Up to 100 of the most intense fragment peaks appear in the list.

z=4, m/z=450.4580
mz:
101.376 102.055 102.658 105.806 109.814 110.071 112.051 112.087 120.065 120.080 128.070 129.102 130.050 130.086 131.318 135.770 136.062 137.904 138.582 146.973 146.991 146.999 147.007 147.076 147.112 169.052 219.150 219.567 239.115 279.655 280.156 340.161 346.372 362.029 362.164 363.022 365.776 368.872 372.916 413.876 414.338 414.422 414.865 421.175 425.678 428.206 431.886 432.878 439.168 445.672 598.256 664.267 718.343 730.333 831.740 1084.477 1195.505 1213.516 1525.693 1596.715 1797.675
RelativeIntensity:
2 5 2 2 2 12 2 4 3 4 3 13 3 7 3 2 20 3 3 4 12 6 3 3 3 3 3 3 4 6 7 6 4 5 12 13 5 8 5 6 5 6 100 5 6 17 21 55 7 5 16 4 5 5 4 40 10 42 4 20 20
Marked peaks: 102.06 [imm E], 110.07 [imm H], 112.09 [imm R-NH3], 120.08 [imm F], 129.10 [y1-H2O], 130.09 [y1-NH3], 147.11 [y1], 340.16 [b3], 362.16 [y10+++], 428.21 [y7++], 598.26 [y11-H2O++], 718.34 [y6], 730.33 [y13++], 1084.48 [y10], 1195.51 [y11-H2O], 1213.52 [y11], 1596.72 [y14]
Proposed peptides:
1) TTHFVEGGDHGNREDK (confidence 0.90)
Modified residues: none
Precursor mass error: -0.1 ppm
Intensity explained: 36%
Source protein: Large ribosomal subunit protein uL30 (A0A913YHM2)
Location: 156-171
Neutral mass: 1797.803 Da

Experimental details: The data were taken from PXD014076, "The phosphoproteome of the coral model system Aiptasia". Organism of origin: Exaiptasia diaphana. The sample: material: whole anemones; extract: TiO2 phosphopeptide enrichment after high pH fractionation. Digestion was done with trypsin. Multiply charged fragments may be listed at their singly charged m/z, since the data were charge-deconvoluted.